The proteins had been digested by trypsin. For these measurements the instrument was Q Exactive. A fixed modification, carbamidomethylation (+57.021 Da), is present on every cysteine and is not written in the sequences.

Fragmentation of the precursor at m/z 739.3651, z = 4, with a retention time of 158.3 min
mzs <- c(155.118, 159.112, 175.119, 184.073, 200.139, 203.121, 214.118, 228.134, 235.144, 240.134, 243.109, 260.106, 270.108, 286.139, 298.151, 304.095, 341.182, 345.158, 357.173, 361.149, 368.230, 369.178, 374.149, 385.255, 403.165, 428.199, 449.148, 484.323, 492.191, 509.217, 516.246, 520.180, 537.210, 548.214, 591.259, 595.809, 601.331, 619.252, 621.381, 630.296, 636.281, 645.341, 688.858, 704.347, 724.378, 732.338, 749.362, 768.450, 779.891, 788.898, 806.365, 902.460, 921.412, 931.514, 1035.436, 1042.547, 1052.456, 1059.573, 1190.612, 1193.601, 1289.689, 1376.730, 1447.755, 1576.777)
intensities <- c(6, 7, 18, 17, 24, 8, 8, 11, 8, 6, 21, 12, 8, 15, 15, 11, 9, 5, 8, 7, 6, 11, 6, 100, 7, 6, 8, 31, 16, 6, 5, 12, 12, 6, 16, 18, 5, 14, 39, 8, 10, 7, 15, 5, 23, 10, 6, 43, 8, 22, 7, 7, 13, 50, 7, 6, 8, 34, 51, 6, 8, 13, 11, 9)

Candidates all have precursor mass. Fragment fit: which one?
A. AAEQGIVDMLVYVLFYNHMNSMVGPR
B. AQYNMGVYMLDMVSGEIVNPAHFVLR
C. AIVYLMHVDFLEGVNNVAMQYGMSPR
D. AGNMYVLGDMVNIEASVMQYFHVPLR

Final answer: D, AGNMYVLGDMVNIEASVMQYFHVPLR.

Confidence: confident, 99%
Ion assignments: y3+ 385.255 | y9+ 1190.612 | y7+ 931.514 | y6+ 768.450 | y5+ 621.381 | y8+ 1059.573 | y4+ 484.323 | int. NI-CO 200.139 | y12++ 724.378 | y13++ 788.898 | b3+ 243.109 | y1+ 175.119 | y9++ 595.809 | int. LGD 286.139 | y11++ 688.858 | b6-NH3+ 619.252 | b9+ 921.412 | int. MQ 260.106 | b5-NH3+ 520.180 | b5+ 537.210 | int. GDM 304.095 | y12+ 1447.755 | int. NI 228.134 | b6+ 636.281 | b7-NH3+ 732.338 | y13+ 1576.777 | y10+ 1289.689 | y13-H2O++ 779.891 | int. NIE 357.173 | int. VN 214.118 | b10+ 1052.456 | y15++ 902.460 | y10++ 645.341 | int. GDMV 403.165 | b10-NH3+ 1035.436 | a5+ 509.217 | b7+ 749.362 | y3-NH3+ 368.230 | b4+ 374.149 | y8-NH3+ 1042.547 | int. MVN 345.158